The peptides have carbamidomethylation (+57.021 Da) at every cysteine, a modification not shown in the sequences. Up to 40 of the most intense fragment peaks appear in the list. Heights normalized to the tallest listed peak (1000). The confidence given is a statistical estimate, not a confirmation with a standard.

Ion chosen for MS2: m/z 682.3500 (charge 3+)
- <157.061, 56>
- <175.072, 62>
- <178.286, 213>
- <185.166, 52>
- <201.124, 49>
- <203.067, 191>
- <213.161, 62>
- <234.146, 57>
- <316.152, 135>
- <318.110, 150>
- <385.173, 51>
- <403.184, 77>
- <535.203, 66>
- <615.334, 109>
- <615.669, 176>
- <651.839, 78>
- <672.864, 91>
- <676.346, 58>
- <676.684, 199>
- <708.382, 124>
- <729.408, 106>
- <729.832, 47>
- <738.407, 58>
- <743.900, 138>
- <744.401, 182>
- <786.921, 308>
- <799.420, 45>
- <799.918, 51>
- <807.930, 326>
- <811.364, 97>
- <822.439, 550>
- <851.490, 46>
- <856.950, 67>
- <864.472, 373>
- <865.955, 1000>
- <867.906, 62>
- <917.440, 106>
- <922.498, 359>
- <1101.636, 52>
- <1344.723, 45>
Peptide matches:
- DW(+15.99)LQAIESVIREEGVER (toss-up, 40%)
- something else (toss-up, 60%)
Neutral mass: 2044.028 Da
Matched peaks: {"int. ESV": 316.152, "b2": 318.110, "y11^2": 651.839, "parent-H2O^3": 676.346, "y12^2": 708.382, "y13^2": 743.900, "y13^2 13C": 744.401, "y14-NH3^2": 799.420, "y14-NH3^2 13C": 799.918, "y14^2": 807.930, "y15^2": 864.472}

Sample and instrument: The sample was prepared from Escherichia coli. Recorded for this sample: fraction: peptide SEC fraction 10. Proteins were subjected to digestion with trypsin. Which instrument and fragmentation? Orbitrap Fusion Lumos and HCD.